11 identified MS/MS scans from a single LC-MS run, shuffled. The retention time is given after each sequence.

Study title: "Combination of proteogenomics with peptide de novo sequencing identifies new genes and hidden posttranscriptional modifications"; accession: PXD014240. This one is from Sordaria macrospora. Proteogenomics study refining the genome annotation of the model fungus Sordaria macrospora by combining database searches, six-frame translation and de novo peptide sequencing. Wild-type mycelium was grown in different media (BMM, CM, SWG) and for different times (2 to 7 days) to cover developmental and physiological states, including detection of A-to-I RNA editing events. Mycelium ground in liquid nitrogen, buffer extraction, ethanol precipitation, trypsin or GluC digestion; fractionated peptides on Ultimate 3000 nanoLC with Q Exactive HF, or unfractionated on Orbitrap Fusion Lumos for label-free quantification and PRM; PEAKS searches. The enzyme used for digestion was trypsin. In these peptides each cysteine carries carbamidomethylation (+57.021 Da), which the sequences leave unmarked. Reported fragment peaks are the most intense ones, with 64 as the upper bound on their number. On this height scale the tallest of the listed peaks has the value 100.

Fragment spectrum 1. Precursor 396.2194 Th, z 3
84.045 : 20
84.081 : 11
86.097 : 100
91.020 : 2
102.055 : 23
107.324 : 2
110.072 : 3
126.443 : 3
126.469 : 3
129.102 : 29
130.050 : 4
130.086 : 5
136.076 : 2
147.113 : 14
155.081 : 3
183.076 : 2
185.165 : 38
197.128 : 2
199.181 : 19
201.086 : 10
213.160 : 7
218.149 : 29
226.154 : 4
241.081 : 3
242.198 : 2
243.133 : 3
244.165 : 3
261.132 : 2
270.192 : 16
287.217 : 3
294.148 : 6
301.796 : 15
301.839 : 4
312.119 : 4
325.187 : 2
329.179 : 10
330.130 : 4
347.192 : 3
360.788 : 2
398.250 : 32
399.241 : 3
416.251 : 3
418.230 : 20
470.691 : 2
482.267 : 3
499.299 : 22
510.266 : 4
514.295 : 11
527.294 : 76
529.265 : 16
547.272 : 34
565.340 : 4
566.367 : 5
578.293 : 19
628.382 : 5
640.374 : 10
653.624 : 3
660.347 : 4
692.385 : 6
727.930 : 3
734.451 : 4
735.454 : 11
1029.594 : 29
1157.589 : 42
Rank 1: RIQELEAEAK
Confidence: 0.99
Assignments:
84.045 : 20 imm(E-H2O)
84.081 : 11 imm(K-NH3)
86.097 : 100 imm(L/I)
91.020 : 2 unassigned
102.055 : 23 imm(E)
107.324 : 2 unassigned
110.072 : 3 unassigned
126.443 : 3 unassigned
126.469 : 3 unassigned
129.102 : 29 y1-H2O
130.050 : 4 unassigned
130.086 : 5 y1-NH3
136.076 : 2 unassigned
147.113 : 14 y1
155.081 : 3 unassigned
183.076 : 2 internal-EA-H2O
185.165 : 38 unassigned
197.128 : 2 unassigned
199.181 : 19 unassigned
201.086 : 10 internal-EA
213.160 : 7 unassigned
218.149 : 29 y2
226.154 : 4 unassigned
241.081 : 3 unassigned
242.198 : 2 a2
243.133 : 3 internal-EL
244.165 : 3 unassigned
261.132 : 2 unassigned
270.192 : 16 b2
287.217 : 3 unassigned
294.148 : 6 unassigned
301.796 : 15 unassigned
301.839 : 4 unassigned
312.119 : 4 internal-EAE-H2O
325.187 : 2 unassigned
329.179 : 10 y3-H2O
330.130 : 4 internal-EAE
347.192 : 3 y3
360.788 : 2 unassigned
398.250 : 32 b3
399.241 : 3 unassigned
416.251 : 3 unassigned
418.230 : 20 y4
470.691 : 2 unassigned
482.267 : 3 unassigned
499.299 : 22 a4
510.266 : 4 b4-NH3
514.295 : 11 unassigned
527.294 : 76 b4
529.265 : 16 y5-H2O
547.272 : 34 y5
565.340 : 4 unassigned
566.367 : 5 unassigned
578.293 : 19 unassigned
628.382 : 5 unassigned
640.374 : 10 b5
653.624 : 3 unassigned
660.347 : 4 unassigned
692.385 : 6 unassigned
727.930 : 3 unassigned
734.451 : 4 unassigned
735.454 : 11 unassigned
1029.594 : 29 unassigned
1157.589 : 42 unassigned
RT: 10.8 min

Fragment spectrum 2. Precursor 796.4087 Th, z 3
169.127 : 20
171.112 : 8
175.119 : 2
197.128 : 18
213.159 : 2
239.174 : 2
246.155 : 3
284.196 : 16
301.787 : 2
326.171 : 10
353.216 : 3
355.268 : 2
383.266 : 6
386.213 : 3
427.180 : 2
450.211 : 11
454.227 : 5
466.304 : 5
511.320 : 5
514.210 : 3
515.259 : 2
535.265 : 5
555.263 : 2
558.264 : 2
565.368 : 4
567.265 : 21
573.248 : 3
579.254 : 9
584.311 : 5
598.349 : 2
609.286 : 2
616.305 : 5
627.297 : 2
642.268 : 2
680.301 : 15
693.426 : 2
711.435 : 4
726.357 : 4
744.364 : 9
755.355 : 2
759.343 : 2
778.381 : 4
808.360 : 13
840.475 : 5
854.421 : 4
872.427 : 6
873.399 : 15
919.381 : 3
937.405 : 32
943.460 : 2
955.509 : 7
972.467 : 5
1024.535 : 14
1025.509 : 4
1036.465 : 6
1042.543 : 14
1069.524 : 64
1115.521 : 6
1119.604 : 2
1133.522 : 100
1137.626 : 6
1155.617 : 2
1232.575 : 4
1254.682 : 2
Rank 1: AVLVQSLEDSLVPVEQTEGM(ox)AR
Confidence: 0.99
Assignments:
169.127 : 20 unassigned
171.112 : 8 b2
175.119 : 2 y1
197.128 : 18 internal-VP
213.159 : 2 internal-VL
239.174 : 2 unassigned
246.155 : 3 y2
284.196 : 16 b3
301.787 : 2 unassigned
326.171 : 10 internal-PVE
353.216 : 3 unassigned
355.268 : 2 a4
383.266 : 6 b4
386.213 : 3 y4-CH4SO
427.180 : 2 unassigned
450.211 : 11 y4
454.227 : 5 internal-PVEQ
466.304 : 5 unassigned
511.320 : 5 b5
514.210 : 3 unassigned
515.259 : 2 y5-CH4SO
535.265 : 5 y10-CH4SO(2+)
555.263 : 2 unassigned
558.264 : 2 y10-H2O(2+)
565.368 : 4 unassigned
567.265 : 21 y10(2+)
573.248 : 3 unassigned
579.254 : 9 y5
584.311 : 5 unassigned
598.349 : 2 b6
609.286 : 2 unassigned
616.305 : 5 y6-CH4SO
627.297 : 2 unassigned
642.268 : 2 unassigned
680.301 : 15 y6
693.426 : 2 b7-H2O
711.435 : 4 b7
726.357 : 4 unassigned
744.364 : 9 y7-CH4SO
755.355 : 2 unassigned
759.343 : 2 unassigned
778.381 : 4 unassigned
808.360 : 13 y7
840.475 : 5 b8
854.421 : 4 unassigned
872.427 : 6 unassigned
873.399 : 15 y8-CH4SO
919.381 : 3 y8-H2O
937.405 : 32 y8
943.460 : 2 unassigned
955.509 : 7 b9
972.467 : 5 y9-CH4SO
1024.535 : 14 b10-H2O
1025.509 : 4 b10-NH3
1036.465 : 6 y9
1042.543 : 14 b10
1069.524 : 64 y10-CH4SO
1115.521 : 6 y10-H2O
1119.604 : 2 unassigned
1133.522 : 100 y10
1137.626 : 6 b11-H2O
1155.617 : 2 b11
1232.575 : 4 y11
1254.682 : 2 b12
RT: 78.2 min

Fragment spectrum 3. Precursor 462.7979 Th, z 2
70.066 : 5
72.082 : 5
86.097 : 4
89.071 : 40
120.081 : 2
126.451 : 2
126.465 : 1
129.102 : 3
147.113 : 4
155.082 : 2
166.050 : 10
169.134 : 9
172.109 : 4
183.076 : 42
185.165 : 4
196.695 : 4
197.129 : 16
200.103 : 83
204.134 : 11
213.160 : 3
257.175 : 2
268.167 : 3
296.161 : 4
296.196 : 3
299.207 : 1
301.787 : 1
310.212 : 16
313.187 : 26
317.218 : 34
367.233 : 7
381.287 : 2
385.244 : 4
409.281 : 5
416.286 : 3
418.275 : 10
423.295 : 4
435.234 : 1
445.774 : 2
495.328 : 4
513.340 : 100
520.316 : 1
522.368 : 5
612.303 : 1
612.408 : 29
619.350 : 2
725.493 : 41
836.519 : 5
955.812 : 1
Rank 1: AQLVPVLGK
Confidence: 0.99
Assignments:
70.066 : 5 imm(P)
72.082 : 5 imm(V)
86.097 : 4 imm(L/I)
89.071 : 40 unassigned
120.081 : 2 unassigned
126.451 : 2 unassigned
126.465 : 1 unassigned
129.102 : 3 y1-H2O
147.113 : 4 y1
155.082 : 2 unassigned
166.050 : 10 unassigned
169.134 : 9 internal-VP-CO
172.109 : 4 a2
183.076 : 42 b2-NH3
185.165 : 4 internal-LV-CO
196.695 : 4 unassigned
197.129 : 16 internal-VP
200.103 : 83 b2
204.134 : 11 y2
213.160 : 3 internal-LV
257.175 : 2 y5(2+)
268.167 : 3 unassigned
296.161 : 4 b3-NH3
296.196 : 3 internal-VPV
299.207 : 1 y3-H2O
301.787 : 1 unassigned
310.212 : 16 internal-LVP
313.187 : 26 b3
317.218 : 34 y3
367.233 : 7 internal-PVLG
381.287 : 2 unassigned
385.244 : 4 unassigned
409.281 : 5 internal-LVPV
416.286 : 3 y4
418.275 : 10 unassigned
423.295 : 4 unassigned
435.234 : 1 unassigned
445.774 : 2 unassigned
495.328 : 4 unassigned
513.340 : 100 y5
520.316 : 1 unassigned
522.368 : 5 unassigned
612.303 : 1 unassigned
612.408 : 29 y6
619.350 : 2 unassigned
725.493 : 41 y7
836.519 : 5 y8-NH3
955.812 : 1 unassigned
RT: 44.9 min

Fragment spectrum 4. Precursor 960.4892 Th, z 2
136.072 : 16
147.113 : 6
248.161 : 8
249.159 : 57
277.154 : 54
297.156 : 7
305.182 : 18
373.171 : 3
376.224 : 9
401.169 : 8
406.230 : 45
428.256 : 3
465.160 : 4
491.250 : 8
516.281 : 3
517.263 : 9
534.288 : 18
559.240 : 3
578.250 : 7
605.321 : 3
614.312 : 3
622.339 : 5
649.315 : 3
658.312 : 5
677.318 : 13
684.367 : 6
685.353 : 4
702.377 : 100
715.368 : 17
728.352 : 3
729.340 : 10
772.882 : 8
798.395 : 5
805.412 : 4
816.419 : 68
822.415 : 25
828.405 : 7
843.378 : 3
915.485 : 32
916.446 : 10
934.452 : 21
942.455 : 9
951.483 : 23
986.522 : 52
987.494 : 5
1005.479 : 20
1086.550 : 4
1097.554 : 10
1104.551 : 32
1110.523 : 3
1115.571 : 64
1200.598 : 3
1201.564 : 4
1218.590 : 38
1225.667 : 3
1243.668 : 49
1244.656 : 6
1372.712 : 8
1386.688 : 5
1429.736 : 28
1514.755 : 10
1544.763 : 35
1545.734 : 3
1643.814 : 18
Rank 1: YIVDGEKEAVNPAQTGTK
Confidence: 0.99
Assignments:
136.072 : 16 unassigned
147.113 : 6 y1
248.161 : 8 y2
249.159 : 57 a2
277.154 : 54 b2
297.156 : 7 internal-PAQ
305.182 : 18 y3
373.171 : 3 unassigned
376.224 : 9 b3
401.169 : 8 internal-VDGE
406.230 : 45 y4
428.256 : 3 unassigned
465.160 : 4 unassigned
491.250 : 8 b4
516.281 : 3 y5-H2O
517.263 : 9 y5-NH3
534.288 : 18 y5
559.240 : 3 unassigned
578.250 : 7 unassigned
605.321 : 3 y6
614.312 : 3 unassigned
622.339 : 5 y12(2+)
649.315 : 3 b12-H2O(2+)
658.312 : 5 unassigned
677.318 : 13 b6
684.367 : 6 y7-H2O
685.353 : 4 y7-NH3
702.377 : 100 y7
715.368 : 17 y14(2+)
728.352 : 3 unassigned
729.340 : 10 unassigned
772.882 : 8 y15(2+)
798.395 : 5 y8-H2O
805.412 : 4 b7
816.419 : 68 y8
822.415 : 25 y16(2+)
828.405 : 7 b16-NH3(2+)
843.378 : 3 unassigned
915.485 : 32 y9
916.446 : 10 b8-H2O
934.452 : 21 b8
942.455 : 9 unassigned
951.483 : 23 precursor-H2O(2+)
986.522 : 52 y10
987.494 : 5 b9-H2O
1005.479 : 20 b9
1086.550 : 4 b10-H2O
1097.554 : 10 y11-H2O
1104.551 : 32 b10
1110.523 : 3 unassigned
1115.571 : 64 y11
1200.598 : 3 b11-H2O
1201.564 : 4 b11-NH3
1218.590 : 38 b11
1225.667 : 3 y12-H2O
1243.668 : 49 y12
1244.656 : 6 unassigned
1372.712 : 8 y13
1386.688 : 5 b13
1429.736 : 28 y14
1514.755 : 10 b14
1544.763 : 35 y15
1545.734 : 3 unassigned
1643.814 : 18 y16
RT: 27.2 min

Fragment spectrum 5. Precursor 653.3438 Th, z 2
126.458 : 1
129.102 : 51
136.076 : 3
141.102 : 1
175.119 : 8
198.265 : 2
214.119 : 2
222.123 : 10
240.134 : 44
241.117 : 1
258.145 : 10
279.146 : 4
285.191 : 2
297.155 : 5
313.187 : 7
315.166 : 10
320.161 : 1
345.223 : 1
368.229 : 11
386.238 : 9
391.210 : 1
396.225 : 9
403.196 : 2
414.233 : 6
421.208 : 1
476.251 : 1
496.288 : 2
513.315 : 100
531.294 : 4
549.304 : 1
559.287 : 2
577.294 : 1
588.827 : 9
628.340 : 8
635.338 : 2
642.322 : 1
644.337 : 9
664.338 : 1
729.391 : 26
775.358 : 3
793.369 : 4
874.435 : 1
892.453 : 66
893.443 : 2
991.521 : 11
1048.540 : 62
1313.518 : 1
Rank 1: EKGVYTDPAAVR
Confidence: 0.99
Assignments:
126.458 : 1 unassigned
129.102 : 51 unassigned
136.076 : 3 imm(Y)
141.102 : 1 unassigned
175.119 : 8 y1
198.265 : 2 unassigned
214.119 : 2 unassigned
222.123 : 10 unassigned
240.134 : 44 b2-H2O
241.117 : 1 b2-NH3
258.145 : 10 b2
279.146 : 4 unassigned
285.191 : 2 internal-KGV
297.155 : 5 b3-H2O
313.187 : 7 unassigned
315.166 : 10 b3
320.161 : 1 internal-GVY
345.223 : 1 y3
368.229 : 11 unassigned
386.238 : 9 a4
391.210 : 1 unassigned
396.225 : 9 b4-H2O
403.196 : 2 unassigned
414.233 : 6 b4
421.208 : 1 internal-GVYT
476.251 : 1 unassigned
496.288 : 2 y5-NH3
513.315 : 100 y5
531.294 : 4 unassigned
549.304 : 1 a5
559.287 : 2 b5-H2O
577.294 : 1 b5
588.827 : 9 y11(2+)
628.340 : 8 y6
635.338 : 2 unassigned
642.322 : 1 unassigned
644.337 : 9 precursor-H2O(2+)
664.338 : 1 unassigned
729.391 : 26 y7
775.358 : 3 b7-H2O
793.369 : 4 b7
874.435 : 1 y8-H2O
892.453 : 66 y8
893.443 : 2 unassigned
991.521 : 11 y9
1048.540 : 62 y10
1313.518 : 1 unassigned
RT: 16.1 min

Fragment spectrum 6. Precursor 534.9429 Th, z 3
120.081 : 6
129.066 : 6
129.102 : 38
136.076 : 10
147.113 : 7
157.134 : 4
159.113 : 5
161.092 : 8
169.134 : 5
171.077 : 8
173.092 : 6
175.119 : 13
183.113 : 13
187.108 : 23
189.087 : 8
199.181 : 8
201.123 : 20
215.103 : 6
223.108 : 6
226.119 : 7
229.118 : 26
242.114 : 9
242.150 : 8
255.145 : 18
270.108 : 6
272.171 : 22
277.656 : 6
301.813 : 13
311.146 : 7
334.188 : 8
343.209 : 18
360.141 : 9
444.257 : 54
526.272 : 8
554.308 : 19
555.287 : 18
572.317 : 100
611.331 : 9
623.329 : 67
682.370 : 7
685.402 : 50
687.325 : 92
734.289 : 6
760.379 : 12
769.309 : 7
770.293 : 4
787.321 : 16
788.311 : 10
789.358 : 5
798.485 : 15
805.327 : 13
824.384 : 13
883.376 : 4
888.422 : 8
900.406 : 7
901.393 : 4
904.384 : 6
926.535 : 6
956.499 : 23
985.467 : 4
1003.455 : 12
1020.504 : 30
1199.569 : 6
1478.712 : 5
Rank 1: TSATDNSGALIQTAPR
Confidence: 0.99
Assignments:
120.081 : 6 unassigned
129.066 : 6 internal-GA
129.102 : 38 unassigned
136.076 : 10 unassigned
147.113 : 7 unassigned
157.134 : 4 unassigned
159.113 : 5 unassigned
161.092 : 8 a2
169.134 : 5 unassigned
171.077 : 8 b2-H2O
173.092 : 6 internal-AT
175.119 : 13 y1
183.113 : 13 unassigned
187.108 : 23 unassigned
189.087 : 8 b2
199.181 : 8 unassigned
201.123 : 20 unassigned
215.103 : 6 unassigned
223.108 : 6 unassigned
226.119 : 7 unassigned
229.118 : 26 unassigned
242.114 : 9 b3-H2O
242.150 : 8 internal-IQ
255.145 : 18 y2-NH3
270.108 : 6 unassigned
272.171 : 22 y2
277.656 : 6 y5-H2O(2+)
301.813 : 13 unassigned
311.146 : 7 unassigned
334.188 : 8 unassigned
343.209 : 18 y3
360.141 : 9 unassigned
444.257 : 54 y4
526.272 : 8 unassigned
554.308 : 19 y5-H2O
555.287 : 18 y5-NH3
572.317 : 100 y5
611.331 : 9 unassigned
623.329 : 67 unassigned
682.370 : 7 unassigned
685.402 : 50 y6
687.325 : 92 unassigned
734.289 : 6 b8
760.379 : 12 unassigned
769.309 : 7 unassigned
770.293 : 4 unassigned
787.321 : 16 b9-H2O
788.311 : 10 b9-NH3
789.358 : 5 unassigned
798.485 : 15 y7
805.327 : 13 b9
824.384 : 13 unassigned
883.376 : 4 unassigned
888.422 : 8 unassigned
900.406 : 7 b10-H2O
901.393 : 4 b10-NH3
904.384 : 6 unassigned
926.535 : 6 y9
956.499 : 23 unassigned
985.467 : 4 unassigned
1003.455 : 12 unassigned
1020.504 : 30 unassigned
1199.569 : 6 unassigned
1478.712 : 5 unassigned
RT: 32.8 min

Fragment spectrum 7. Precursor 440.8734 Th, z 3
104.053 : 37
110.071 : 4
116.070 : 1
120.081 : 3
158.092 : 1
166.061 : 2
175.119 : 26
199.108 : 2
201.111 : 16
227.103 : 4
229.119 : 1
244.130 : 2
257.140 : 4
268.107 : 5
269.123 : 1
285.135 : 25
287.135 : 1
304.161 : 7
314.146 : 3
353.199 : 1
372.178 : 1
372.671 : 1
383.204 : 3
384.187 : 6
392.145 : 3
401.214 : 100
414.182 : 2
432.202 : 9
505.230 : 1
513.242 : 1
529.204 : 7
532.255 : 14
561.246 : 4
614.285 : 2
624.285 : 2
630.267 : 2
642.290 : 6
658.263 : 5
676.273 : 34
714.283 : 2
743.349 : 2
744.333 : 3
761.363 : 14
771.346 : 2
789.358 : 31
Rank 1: FHFEDLMPER
Confidence: 0.99
Assignments:
104.053 : 37 imm(M)
110.071 : 4 imm(H)
116.070 : 1 unassigned
120.081 : 3 imm(F)
158.092 : 1 y1-NH3
166.061 : 2 unassigned
175.119 : 26 y1
199.108 : 2 internal-PE-CO
201.111 : 16 y3(2+)
227.103 : 4 internal-PE
229.119 : 1 internal-DL
244.130 : 2 unassigned
257.140 : 4 a2
268.107 : 5 unassigned
269.123 : 1 unassigned
285.135 : 25 b2
287.135 : 1 y2-NH3
304.161 : 7 y2
314.146 : 3 unassigned
353.199 : 1 unassigned
372.178 : 1 unassigned
372.671 : 1 unassigned
383.204 : 3 y3-H2O
384.187 : 6 y3-NH3
392.145 : 3 internal-FED
401.214 : 100 y3
414.182 : 2 unassigned
432.202 : 9 b3
505.230 : 1 internal-FEDL
513.242 : 1 unassigned
529.204 : 7 internal-HFED
532.255 : 14 y4
561.246 : 4 b4
614.285 : 2 unassigned
624.285 : 2 unassigned
630.267 : 2 unassigned
642.290 : 6 unassigned
658.263 : 5 b5-H2O
676.273 : 34 b5
714.283 : 2 unassigned
743.349 : 2 unassigned
744.333 : 3 unassigned
761.363 : 14 a6
771.346 : 2 b6-H2O
789.358 : 31 b6
RT: 54.0 min

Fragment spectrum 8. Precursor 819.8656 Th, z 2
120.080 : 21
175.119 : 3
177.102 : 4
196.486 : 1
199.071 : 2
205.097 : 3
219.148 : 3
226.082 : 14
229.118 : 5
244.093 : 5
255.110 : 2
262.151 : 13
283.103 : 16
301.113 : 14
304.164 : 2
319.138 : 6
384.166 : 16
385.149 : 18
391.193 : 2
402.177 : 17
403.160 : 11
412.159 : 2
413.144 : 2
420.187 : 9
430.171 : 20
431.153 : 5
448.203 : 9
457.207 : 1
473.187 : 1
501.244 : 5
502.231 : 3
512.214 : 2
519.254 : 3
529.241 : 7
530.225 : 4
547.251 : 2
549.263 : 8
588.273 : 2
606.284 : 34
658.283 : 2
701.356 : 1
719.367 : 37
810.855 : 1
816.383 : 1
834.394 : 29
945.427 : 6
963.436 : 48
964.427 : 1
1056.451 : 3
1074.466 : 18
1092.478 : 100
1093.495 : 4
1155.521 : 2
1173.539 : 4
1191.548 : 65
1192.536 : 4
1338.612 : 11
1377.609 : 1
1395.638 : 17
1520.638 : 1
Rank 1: ENGFVEEDLGTGESR
Confidence: 0.99
Assignments:
120.080 : 21 imm(F)
175.119 : 3 y1
177.102 : 4 internal-GF-CO
196.486 : 1 unassigned
199.071 : 2 unassigned
205.097 : 3 internal-GF
219.148 : 3 unassigned
226.082 : 14 b2-H2O
229.118 : 5 internal-VE
244.093 : 5 b2
255.110 : 2 unassigned
262.151 : 13 y2
283.103 : 16 b3-H2O
301.113 : 14 b3
304.164 : 2 internal-GFV
319.138 : 6 internal-NGF
384.166 : 16 unassigned
385.149 : 18 unassigned
391.193 : 2 y3
402.177 : 17 unassigned
403.160 : 11 unassigned
412.159 : 2 unassigned
413.144 : 2 unassigned
420.187 : 9 unassigned
430.171 : 20 b4-H2O
431.153 : 5 b4-NH3
448.203 : 9 unassigned
457.207 : 1 unassigned
473.187 : 1 internal-VEED
501.244 : 5 unassigned
502.231 : 3 unassigned
512.214 : 2 unassigned
519.254 : 3 a5
529.241 : 7 b5-H2O
530.225 : 4 b5-NH3
547.251 : 2 b5
549.263 : 8 y5
588.273 : 2 y6-H2O
606.284 : 34 y6
658.283 : 2 b6-H2O
701.356 : 1 y7-H2O
719.367 : 37 y7
810.855 : 1 precursor-H2O(2+)
816.383 : 1 y8-H2O
834.394 : 29 y8
945.427 : 6 y9-H2O
963.436 : 48 y9
964.427 : 1 unassigned
1056.451 : 3 unassigned
1074.466 : 18 y10-H2O
1092.478 : 100 y10
1093.495 : 4 unassigned
1155.521 : 2 unassigned
1173.539 : 4 y11-H2O
1191.548 : 65 y11
1192.536 : 4 unassigned
1338.612 : 11 y12
1377.609 : 1 unassigned
1395.638 : 17 y13
1520.638 : 1 unassigned
RT: 40.0 min

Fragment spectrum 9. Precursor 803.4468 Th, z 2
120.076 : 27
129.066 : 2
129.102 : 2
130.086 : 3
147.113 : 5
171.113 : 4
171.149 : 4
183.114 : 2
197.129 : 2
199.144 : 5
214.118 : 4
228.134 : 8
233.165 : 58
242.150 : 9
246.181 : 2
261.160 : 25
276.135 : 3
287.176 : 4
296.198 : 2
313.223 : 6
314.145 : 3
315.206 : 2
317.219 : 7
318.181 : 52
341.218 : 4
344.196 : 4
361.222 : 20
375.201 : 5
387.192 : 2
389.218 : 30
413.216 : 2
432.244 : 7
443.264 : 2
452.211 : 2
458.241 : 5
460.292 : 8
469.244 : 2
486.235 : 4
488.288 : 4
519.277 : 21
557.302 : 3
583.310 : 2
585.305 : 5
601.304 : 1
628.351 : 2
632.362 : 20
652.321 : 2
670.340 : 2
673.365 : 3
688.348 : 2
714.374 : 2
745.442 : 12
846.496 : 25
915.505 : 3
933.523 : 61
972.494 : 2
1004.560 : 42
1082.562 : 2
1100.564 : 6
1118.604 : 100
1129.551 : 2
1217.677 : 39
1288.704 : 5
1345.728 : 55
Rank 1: FLGAVNASTLLSDAVK
Confidence: 0.99
Assignments:
120.076 : 27 unassigned
129.066 : 2 internal-GA
129.102 : 2 y1-H2O
130.086 : 3 y1-NH3
147.113 : 5 y1
171.113 : 4 internal-LG
171.149 : 4 unassigned
183.114 : 2 unassigned
197.129 : 2 unassigned
199.144 : 5 unassigned
214.118 : 4 internal-VN
228.134 : 8 internal-GAV
233.165 : 58 a2
242.150 : 9 internal-LGA
246.181 : 2 y2
261.160 : 25 b2
276.135 : 3 unassigned
287.176 : 4 unassigned
296.198 : 2 unassigned
313.223 : 6 unassigned
314.145 : 3 unassigned
315.206 : 2 unassigned
317.219 : 7 y3
318.181 : 52 b3
341.218 : 4 internal-LGAV
344.196 : 4 unassigned
361.222 : 20 a4
375.201 : 5 unassigned
387.192 : 2 unassigned
389.218 : 30 b4
413.216 : 2 unassigned
432.244 : 7 y4
443.264 : 2 unassigned
452.211 : 2 unassigned
458.241 : 5 unassigned
460.292 : 8 a5
469.244 : 2 unassigned
486.235 : 4 unassigned
488.288 : 4 b5
519.277 : 21 y5
557.302 : 3 unassigned
583.310 : 2 unassigned
585.305 : 5 b6-NH3
601.304 : 1 unassigned
628.351 : 2 unassigned
632.362 : 20 y6
652.321 : 2 unassigned
670.340 : 2 unassigned
673.365 : 3 b7
688.348 : 2 unassigned
714.374 : 2 unassigned
745.442 : 12 y7
846.496 : 25 y8
915.505 : 3 y9-H2O
933.523 : 61 y9
972.494 : 2 unassigned
1004.560 : 42 y10
1082.562 : 2 unassigned
1100.564 : 6 unassigned
1118.604 : 100 y11
1129.551 : 2 unassigned
1217.677 : 39 y12
1288.704 : 5 y13
1345.728 : 55 y14
RT: 76.2 min

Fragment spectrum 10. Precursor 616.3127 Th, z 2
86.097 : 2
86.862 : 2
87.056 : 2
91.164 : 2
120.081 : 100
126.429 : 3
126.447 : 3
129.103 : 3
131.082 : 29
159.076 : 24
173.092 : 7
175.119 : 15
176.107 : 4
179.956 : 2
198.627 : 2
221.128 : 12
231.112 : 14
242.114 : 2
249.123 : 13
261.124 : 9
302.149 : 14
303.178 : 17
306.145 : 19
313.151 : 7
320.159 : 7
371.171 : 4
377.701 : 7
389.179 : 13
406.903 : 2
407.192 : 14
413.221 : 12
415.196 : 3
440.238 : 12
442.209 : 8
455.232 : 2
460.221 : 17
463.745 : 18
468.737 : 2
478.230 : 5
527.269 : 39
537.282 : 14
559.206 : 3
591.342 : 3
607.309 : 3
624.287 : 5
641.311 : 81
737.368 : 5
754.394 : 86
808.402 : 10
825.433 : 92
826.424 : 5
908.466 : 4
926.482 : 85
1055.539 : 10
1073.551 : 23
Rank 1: SAFTALNSHQR
Confidence: 0.99
Assignments:
86.097 : 2 imm(L/I)
86.862 : 2 unassigned
87.056 : 2 imm(N)
91.164 : 2 unassigned
120.081 : 100 imm(F)
126.429 : 3 unassigned
126.447 : 3 unassigned
129.103 : 3 unassigned
131.082 : 29 a2
159.076 : 24 b2
173.092 : 7 internal-TA
175.119 : 15 y1
176.107 : 4 unassigned
179.956 : 2 unassigned
198.627 : 2 unassigned
221.128 : 12 internal-FT-CO
231.112 : 14 internal-FT-H2O
242.114 : 2 unassigned
249.123 : 13 internal-FT
261.124 : 9 unassigned
302.149 : 14 internal-AFT-H2O
303.178 : 17 y2
306.145 : 19 b3
313.151 : 7 unassigned
320.159 : 7 internal-AFT
371.171 : 4 unassigned
377.701 : 7 y6(2+)
389.179 : 13 b4-H2O
406.903 : 2 unassigned
407.192 : 14 b4
413.221 : 12 y7(2+)
415.196 : 3 unassigned
440.238 : 12 y3
442.209 : 8 unassigned
455.232 : 2 y8-NH3(2+)
460.221 : 17 b5-H2O
463.745 : 18 y8(2+)
468.737 : 2 unassigned
478.230 : 5 b5
527.269 : 39 y4
537.282 : 14 y9(2+)
559.206 : 3 unassigned
591.342 : 3 unassigned
607.309 : 3 precursor-H2O(2+)
624.287 : 5 y5-NH3
641.311 : 81 y5
737.368 : 5 y6-NH3
754.394 : 86 y6
808.402 : 10 y7-NH3
825.433 : 92 y7
826.424 : 5 unassigned
908.466 : 4 y8-H2O
926.482 : 85 y8
1055.539 : 10 y9-H2O
1073.551 : 23 y9
RT: 13.3 min

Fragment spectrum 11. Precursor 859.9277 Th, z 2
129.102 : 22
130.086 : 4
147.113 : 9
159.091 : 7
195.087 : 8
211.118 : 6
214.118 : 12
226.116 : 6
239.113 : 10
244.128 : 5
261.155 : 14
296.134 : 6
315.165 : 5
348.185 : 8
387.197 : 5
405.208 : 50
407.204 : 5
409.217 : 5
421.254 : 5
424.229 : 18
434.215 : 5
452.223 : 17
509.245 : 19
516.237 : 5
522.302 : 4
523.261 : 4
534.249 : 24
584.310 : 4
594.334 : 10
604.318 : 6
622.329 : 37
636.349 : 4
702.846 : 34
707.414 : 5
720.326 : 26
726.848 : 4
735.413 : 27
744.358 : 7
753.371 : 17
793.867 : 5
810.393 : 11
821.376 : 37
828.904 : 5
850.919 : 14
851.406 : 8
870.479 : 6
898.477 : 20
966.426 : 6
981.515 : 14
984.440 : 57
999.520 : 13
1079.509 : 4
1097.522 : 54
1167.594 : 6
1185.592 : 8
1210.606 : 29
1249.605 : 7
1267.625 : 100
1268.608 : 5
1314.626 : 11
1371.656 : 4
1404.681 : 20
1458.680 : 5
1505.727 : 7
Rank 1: VNTHGLLYTWEGSNK
Confidence: 0.99
Assignments:
129.102 : 22 y1-H2O
130.086 : 4 y1-NH3
147.113 : 9 y1
159.091 : 7 imm(W)
195.087 : 8 internal-HG
211.118 : 6 internal-TH-CO
214.118 : 12 b2
226.116 : 6 unassigned
239.113 : 10 internal-TH
244.128 : 5 y2-NH3
261.155 : 14 y2
296.134 : 6 internal-THG
315.165 : 5 b3
348.185 : 8 y3
387.197 : 5 y4-H2O
405.208 : 50 y4
407.204 : 5 unassigned
409.217 : 5 internal-THGL
421.254 : 5 internal-HGLL
424.229 : 18 a4
434.215 : 5 b4-H2O
452.223 : 17 b4
509.245 : 19 b5
516.237 : 5 y5-H2O
522.302 : 4 unassigned
523.261 : 4 unassigned
534.249 : 24 y5
584.310 : 4 unassigned
594.334 : 10 a6
604.318 : 6 b6-H2O
622.329 : 37 b6
636.349 : 4 unassigned
702.846 : 34 y12(2+)
707.414 : 5 a7
720.326 : 26 y6
726.848 : 4 unassigned
735.413 : 27 b7
744.358 : 7 y13-H2O(2+)
753.371 : 17 y13(2+)
793.867 : 5 unassigned
810.393 : 11 y14(2+)
821.376 : 37 y7
828.904 : 5 unassigned
850.919 : 14 precursor-H2O(2+)
851.406 : 8 precursor-NH3(2+)
870.479 : 6 a8
898.477 : 20 b8
966.426 : 6 y8-H2O
981.515 : 14 b9-H2O
984.440 : 57 y8
999.520 : 13 b9
1079.509 : 4 y9-H2O
1097.522 : 54 y9
1167.594 : 6 b10-H2O
1185.592 : 8 b10
1210.606 : 29 y10
1249.605 : 7 y11-H2O
1267.625 : 100 y11
1268.608 : 5 unassigned
1314.626 : 11 unassigned
1371.656 : 4 b12
1404.681 : 20 y12
1458.680 : 5 b13
1505.727 : 7 y13
RT: 42.6 min